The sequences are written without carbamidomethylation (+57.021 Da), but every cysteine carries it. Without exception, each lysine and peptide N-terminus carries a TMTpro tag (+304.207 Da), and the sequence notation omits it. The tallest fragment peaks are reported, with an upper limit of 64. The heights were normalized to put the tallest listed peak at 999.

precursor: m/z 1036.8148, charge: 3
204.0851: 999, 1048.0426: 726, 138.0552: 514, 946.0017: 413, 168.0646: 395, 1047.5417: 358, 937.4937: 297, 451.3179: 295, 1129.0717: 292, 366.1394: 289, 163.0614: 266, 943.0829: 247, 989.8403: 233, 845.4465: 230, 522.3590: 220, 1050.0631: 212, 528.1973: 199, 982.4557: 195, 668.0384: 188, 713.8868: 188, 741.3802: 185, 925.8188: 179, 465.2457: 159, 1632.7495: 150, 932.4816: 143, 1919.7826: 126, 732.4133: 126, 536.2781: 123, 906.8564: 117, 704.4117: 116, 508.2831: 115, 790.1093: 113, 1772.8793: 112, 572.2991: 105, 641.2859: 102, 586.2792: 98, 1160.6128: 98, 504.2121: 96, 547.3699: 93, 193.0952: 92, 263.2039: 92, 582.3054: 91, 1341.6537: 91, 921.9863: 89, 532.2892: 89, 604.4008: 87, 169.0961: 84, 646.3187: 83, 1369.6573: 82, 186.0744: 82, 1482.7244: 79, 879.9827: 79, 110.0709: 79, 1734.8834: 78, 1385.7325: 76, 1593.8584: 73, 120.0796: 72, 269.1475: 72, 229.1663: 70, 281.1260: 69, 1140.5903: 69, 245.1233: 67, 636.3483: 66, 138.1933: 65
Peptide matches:
1. CAPVN[+1216.4229]ISCYAK selected as M+1 - fairly high, 90%
Calculated monoisotopic mass: 3106.4217 Da; Bonds covered: 7 of 10; Source protein: Choline transporter-like protein 1 (SLC44A1, Q8WWI5); Protein positions: 176-186; Precursor neutral mass: 3107.423 Da (M+1 peak); Order taken from the database: P3-V4, N5-I6, C8-Y9
Marked peaks:
204.0851,HexNAc
1048.0426,Y1++ M+1
138.0552,HexNAc fragment
946.0017,Y0++
168.0646,HexNAc-2H2O
1047.5417,Y1++
451.3179,y1
366.1394,HexHexNAc
845.4465,y4
522.3590,y2
528.1973,Hex2HexNAc
713.8868,y10++
465.2457,b1
932.4816,y5
732.4133,b4
536.2781,b2
704.4117,a4
508.2831,a2
1341.6537,a9
169.0961,AP internal
1369.6573,b9
186.0744,HexNAc-H2O

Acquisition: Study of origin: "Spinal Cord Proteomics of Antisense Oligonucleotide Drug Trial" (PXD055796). The sample was obtained from Homo sapiens. Recorded for this sample: run type: fraction series; material: spinal cord tissue; extract: high-pH reversed-phase peptide fraction; fraction: 05. Digest: trypsin. Run on Orbitrap Astral, fragmented with HCD.